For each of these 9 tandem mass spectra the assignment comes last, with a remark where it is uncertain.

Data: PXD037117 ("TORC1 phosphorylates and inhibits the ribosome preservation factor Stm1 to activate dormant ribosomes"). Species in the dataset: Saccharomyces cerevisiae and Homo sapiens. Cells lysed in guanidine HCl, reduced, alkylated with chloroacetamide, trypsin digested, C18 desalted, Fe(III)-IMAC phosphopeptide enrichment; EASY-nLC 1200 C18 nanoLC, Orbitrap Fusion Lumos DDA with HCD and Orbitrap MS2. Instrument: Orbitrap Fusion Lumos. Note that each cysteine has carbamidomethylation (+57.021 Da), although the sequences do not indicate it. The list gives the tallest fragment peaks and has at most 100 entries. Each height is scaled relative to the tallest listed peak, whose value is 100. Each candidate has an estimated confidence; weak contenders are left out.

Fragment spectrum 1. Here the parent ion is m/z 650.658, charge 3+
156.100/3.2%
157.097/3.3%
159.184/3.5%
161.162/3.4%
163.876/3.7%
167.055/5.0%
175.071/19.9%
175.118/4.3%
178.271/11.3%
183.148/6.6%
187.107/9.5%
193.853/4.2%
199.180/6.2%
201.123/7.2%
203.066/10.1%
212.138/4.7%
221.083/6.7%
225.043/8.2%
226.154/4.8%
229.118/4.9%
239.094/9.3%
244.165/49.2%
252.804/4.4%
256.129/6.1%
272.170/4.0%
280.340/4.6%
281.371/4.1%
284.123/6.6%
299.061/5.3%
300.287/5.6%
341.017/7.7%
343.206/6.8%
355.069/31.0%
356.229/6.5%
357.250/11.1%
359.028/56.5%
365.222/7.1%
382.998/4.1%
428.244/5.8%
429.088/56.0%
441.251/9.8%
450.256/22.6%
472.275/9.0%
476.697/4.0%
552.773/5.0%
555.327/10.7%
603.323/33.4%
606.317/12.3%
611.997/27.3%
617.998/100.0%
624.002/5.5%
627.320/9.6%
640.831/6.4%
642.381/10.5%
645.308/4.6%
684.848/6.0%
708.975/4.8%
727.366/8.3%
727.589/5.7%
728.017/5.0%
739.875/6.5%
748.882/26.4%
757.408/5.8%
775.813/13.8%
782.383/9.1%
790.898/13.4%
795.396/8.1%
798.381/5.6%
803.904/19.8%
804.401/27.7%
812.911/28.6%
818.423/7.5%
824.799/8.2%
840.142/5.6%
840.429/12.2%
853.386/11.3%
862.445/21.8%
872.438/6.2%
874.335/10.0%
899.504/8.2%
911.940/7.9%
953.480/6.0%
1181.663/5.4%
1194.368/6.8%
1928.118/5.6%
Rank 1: KVQGAAPWDTS(ph)LEVGRR (0.70); alternatively KVQGAAPWDT(ph)SLEVGRR (0.25)
Labelled peaks under the best match: 617.998 -> parent-H3PO4+++, 244.165 -> y4++, 812.911 -> y15-H3PO4++, 748.882 -> y14-H3PO4++, 450.256 -> y8-H3PO4++, 862.445 -> y16-H3PO4++, 853.386 -> y15-NH3++, 555.327 -> b6, 899.504 -> y8-H3PO4, 365.222 -> y6++, 356.229 -> b3, 684.848 -> y12-H3PO4++, 953.480 -> b9, 175.118 -> y1

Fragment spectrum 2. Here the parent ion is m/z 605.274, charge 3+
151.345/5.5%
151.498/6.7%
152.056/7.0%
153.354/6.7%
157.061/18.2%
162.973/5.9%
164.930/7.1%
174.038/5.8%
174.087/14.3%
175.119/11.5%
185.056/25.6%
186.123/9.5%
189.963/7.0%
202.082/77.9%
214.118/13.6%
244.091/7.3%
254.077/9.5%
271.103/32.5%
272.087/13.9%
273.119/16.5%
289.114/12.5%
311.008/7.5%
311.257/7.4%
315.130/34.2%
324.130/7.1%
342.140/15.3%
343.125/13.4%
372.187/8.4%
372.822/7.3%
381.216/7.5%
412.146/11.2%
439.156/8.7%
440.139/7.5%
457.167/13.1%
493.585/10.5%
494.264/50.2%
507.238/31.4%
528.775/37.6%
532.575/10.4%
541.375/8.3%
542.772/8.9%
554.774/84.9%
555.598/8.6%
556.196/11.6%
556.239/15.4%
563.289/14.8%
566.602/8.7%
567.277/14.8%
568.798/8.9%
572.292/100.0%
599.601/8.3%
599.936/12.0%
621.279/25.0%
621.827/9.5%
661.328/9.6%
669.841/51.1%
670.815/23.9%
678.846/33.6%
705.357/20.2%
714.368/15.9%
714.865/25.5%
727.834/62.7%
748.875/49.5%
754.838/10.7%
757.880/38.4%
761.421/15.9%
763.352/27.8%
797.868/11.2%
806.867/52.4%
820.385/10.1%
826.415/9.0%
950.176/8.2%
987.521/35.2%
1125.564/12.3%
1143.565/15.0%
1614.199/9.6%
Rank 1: SNSANVSS(ph)PESEKNKR (0.98)
PTMs: phosphorylation on S8; Residues whose order the peaks leave open: S1-N2, S7-S8, P9-E10, S11-K15
Labelled peaks: 572.292 -> y10-H3PO4++, 202.082 -> b2, 727.834 -> y12++, 806.867 -> y14++, 494.264 -> y8++, 757.880 -> y14-H3PO4++, 528.775 -> y9-H3PO4++, 987.521 -> y8, 678.846 -> y12-H3PO4++, 271.103 -> b3-H2O, 763.352 -> y13++, 185.056 -> b2-NH3, 714.865 -> y13-H3PO4++ M+1, 621.279 -> y10++, 670.815 -> y11++, 273.119 -> int. NSA, 761.421 -> y6, 714.368 -> y13-H3PO4++, 556.239 -> b6-NH3, 342.140 -> b4-H2O, 1143.565 -> y10-H3PO4, 174.087 -> a2, 272.087 -> b3-NH3, 214.118 -> int. NV, 343.125 -> b4-NH3, 457.167 -> b5-NH3, 289.114 -> b3, 599.936 -> parent-NH3+++ M+1, 175.119 -> y1, 797.868 -> y14-H2O++, 754.838 -> y13-NH3++, 186.123 -> int. NV-CO, 621.827 -> y11-H3PO4++, 372.187 -> int. EKN, 599.601 -> parent-NH3+++, 381.216 -> y6++

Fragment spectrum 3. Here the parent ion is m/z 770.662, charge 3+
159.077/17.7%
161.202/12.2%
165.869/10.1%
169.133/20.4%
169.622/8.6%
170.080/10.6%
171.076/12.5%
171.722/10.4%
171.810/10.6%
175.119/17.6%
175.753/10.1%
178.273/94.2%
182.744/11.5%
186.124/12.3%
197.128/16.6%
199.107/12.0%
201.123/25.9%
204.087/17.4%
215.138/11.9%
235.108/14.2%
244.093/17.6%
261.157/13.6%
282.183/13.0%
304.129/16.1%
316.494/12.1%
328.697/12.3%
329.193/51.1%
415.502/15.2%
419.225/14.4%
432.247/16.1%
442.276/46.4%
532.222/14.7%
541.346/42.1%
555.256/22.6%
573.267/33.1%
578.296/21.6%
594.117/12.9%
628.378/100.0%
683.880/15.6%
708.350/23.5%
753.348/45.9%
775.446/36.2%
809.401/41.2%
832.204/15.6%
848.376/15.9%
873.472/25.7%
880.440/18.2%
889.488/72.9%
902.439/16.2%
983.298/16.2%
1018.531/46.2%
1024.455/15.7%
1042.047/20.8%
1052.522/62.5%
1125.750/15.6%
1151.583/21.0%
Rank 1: no reliable match

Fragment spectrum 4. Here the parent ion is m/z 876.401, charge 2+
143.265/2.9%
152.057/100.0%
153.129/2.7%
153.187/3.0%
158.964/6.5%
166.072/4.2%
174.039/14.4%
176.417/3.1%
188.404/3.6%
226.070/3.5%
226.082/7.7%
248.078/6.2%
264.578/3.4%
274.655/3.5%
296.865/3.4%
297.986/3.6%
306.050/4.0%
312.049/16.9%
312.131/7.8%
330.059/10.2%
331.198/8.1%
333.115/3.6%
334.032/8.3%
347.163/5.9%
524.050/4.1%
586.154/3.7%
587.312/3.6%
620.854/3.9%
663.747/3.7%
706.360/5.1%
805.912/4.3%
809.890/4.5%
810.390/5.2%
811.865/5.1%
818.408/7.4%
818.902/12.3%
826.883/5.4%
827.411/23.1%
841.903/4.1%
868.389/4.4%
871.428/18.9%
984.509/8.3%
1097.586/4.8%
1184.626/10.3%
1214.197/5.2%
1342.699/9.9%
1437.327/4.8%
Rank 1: unidentified

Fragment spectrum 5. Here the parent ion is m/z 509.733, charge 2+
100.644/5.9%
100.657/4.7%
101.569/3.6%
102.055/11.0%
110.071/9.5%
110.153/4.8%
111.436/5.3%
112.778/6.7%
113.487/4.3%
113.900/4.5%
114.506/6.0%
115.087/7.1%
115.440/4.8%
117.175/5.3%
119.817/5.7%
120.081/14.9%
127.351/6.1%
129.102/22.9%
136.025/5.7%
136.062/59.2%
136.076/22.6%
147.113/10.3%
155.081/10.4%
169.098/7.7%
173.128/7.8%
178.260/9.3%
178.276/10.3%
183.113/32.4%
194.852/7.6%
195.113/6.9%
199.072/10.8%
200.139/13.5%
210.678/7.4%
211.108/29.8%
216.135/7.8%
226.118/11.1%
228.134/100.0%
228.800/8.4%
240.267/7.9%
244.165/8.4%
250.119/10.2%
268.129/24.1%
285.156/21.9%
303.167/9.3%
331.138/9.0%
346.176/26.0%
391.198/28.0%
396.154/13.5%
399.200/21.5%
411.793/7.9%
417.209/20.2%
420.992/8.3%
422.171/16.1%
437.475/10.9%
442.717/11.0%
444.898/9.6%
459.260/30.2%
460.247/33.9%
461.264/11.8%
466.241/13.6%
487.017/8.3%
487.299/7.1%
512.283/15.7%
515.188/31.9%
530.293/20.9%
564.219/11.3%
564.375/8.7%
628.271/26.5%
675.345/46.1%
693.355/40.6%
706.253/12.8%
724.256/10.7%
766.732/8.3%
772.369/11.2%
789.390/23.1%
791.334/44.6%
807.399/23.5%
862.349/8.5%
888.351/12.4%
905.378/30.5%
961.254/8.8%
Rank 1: LNYLNSS(ph)K (0.85); alternatively LNYLNS(ph)SK (0.10)
PTMs: phosphorylation on S7; Residues whose order the peaks leave open: N5-S7
Labelled peaks under the best match: 228.134 -> b2, 791.334 -> y6, 693.355 -> y6-H3PO4, 515.188 -> y4, 905.378 -> y7, 211.108 -> b2-NH3, 391.198 -> b3, 628.271 -> y5, 807.399 -> y7-H3PO4, 129.102 -> y1-H2O, 136.076 -> imm. Y, 530.293 -> y5-H3PO4, 417.209 -> y4-H3PO4, 200.139 -> a2, 888.351 -> y7-NH3, 147.113 -> y1, 303.167 -> y3-H3PO4, 216.135 -> y2-H3PO4

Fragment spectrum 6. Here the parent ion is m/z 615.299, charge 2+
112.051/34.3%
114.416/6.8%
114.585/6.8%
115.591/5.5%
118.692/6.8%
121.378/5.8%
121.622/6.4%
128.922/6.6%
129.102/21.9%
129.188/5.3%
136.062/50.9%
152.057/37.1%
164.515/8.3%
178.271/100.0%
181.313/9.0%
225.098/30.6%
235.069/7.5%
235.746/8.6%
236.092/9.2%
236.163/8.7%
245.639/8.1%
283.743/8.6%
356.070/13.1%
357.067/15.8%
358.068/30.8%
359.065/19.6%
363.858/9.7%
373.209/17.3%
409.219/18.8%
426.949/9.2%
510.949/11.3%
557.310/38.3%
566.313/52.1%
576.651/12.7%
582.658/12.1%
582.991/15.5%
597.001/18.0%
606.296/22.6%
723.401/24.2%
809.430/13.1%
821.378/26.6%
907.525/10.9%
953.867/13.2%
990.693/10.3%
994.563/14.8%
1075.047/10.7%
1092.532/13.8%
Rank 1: no confident match

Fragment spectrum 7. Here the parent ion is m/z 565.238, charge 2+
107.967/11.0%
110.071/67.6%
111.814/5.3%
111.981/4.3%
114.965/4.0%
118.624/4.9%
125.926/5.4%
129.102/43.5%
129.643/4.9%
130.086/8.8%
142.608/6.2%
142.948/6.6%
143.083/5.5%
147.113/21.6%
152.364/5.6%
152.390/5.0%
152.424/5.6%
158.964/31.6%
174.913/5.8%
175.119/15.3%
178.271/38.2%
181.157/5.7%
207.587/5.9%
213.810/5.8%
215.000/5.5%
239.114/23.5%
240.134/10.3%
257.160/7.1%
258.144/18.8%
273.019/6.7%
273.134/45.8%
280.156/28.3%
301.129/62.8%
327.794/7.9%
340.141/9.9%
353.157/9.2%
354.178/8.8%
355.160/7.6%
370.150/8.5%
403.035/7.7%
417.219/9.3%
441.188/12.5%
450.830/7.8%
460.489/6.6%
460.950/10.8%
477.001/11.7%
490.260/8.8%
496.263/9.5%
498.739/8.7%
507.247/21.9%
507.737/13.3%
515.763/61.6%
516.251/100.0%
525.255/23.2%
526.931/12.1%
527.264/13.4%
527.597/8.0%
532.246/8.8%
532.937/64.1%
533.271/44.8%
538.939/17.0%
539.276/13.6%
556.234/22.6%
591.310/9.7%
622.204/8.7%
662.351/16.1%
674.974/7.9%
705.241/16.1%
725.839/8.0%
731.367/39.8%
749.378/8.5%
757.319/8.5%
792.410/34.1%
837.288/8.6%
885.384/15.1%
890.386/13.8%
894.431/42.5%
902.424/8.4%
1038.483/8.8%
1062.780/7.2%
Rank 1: HYS(ph)ATTNQK (0.99)
PTMs: phosphorylation on S3; Residues whose order the peaks leave open: H1-Y2, T6-Q8
Labelled peaks: 516.251 -> parent-H3PO4++, 110.071 -> imm. H, 301.129 -> b2, 273.134 -> a2, 129.102 -> y1-H2O, 894.431 -> y8-H3PO4, 731.367 -> y7-H3PO4, 556.234 -> parent-H2O++, 147.113 -> y1, 258.144 -> y2-NH3, 662.351 -> y6, 885.384 -> b8-H3PO4, 441.188 -> b4-H3PO4, 591.310 -> y5, 130.086 -> y1-NH3, 490.260 -> y4, 622.204 -> b5-H2O, 837.288 -> b7-H2O, 370.150 -> b3-H3PO4, 757.319 -> b7-H3PO4, 257.160 -> y2-H2O

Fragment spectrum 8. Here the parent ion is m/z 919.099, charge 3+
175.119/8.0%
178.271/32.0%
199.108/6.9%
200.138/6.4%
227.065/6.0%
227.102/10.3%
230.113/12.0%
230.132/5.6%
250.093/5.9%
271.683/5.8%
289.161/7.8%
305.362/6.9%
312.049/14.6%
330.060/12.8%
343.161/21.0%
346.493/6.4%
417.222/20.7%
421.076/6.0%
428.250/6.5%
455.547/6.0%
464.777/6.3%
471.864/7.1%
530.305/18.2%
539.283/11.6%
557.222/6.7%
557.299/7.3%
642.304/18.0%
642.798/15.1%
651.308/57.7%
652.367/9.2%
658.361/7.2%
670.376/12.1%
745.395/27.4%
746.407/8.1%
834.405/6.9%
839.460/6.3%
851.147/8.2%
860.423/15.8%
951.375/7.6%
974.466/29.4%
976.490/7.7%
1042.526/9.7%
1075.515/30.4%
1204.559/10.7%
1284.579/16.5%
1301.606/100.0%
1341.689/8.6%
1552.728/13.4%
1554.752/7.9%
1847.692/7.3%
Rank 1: LDNLTITNTTS(ph)SIPETNDSQIQNR (0.40); alternatively LDNLTITNTT(ph)SSIPETNDSQIQNR (0.20); alternatively LDNLTITNT(ph)TSSIPETNDSQIQNR (0.15); alternatively LDNLTITNTTSS(ph)IPETNDSQIQNR (0.15)
Labelled peaks under the best match: 1301.606 -> y11, 651.308 -> y11++, 1075.515 -> y9, 974.466 -> y8, 745.395 -> y6, 343.161 -> b3, 417.222 -> y3, 530.305 -> y4, 642.304 -> y11-H2O++, 1284.579 -> y11-NH3, 860.423 -> y7, 642.798 -> y11-NH3++, 670.376 -> b6, 539.283 -> b5-H2O, 1204.559 -> y10, 227.102 -> int. PE, 652.367 -> b6-H2O, 746.407 -> y6 M+1, 175.119 -> y1, 289.161 -> y2, 557.299 -> b5, 658.361 -> y5, 199.108 -> int. PE-CO, 557.222 -> int. PETND

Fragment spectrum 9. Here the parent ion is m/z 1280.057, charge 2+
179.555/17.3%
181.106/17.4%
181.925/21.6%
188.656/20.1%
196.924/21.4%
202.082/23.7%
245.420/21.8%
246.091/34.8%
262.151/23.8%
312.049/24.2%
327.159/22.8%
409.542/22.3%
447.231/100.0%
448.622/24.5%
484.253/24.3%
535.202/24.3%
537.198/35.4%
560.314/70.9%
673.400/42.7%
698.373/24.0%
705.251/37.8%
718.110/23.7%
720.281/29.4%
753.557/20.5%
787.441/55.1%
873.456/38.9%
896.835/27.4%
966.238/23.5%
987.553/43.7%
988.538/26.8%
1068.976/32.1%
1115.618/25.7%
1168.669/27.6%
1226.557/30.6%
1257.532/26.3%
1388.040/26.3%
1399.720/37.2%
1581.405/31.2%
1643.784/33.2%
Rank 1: NMSQDEIEDGASS(ph)QSLNILGQSR (0.60); alternatively NMSQDEIEDGAS(ph)SQSLNILGQSR (0.35)
Labelled peaks under the best match: 447.231 -> y4, 560.314 -> y5, 787.441 -> y7, 987.553 -> y9, 673.400 -> y6, 705.251 -> b6, 1399.720 -> y14-H3PO4, 246.091 -> b2, 1643.784 -> y16-H3PO4, 1115.618 -> y10, 262.151 -> y2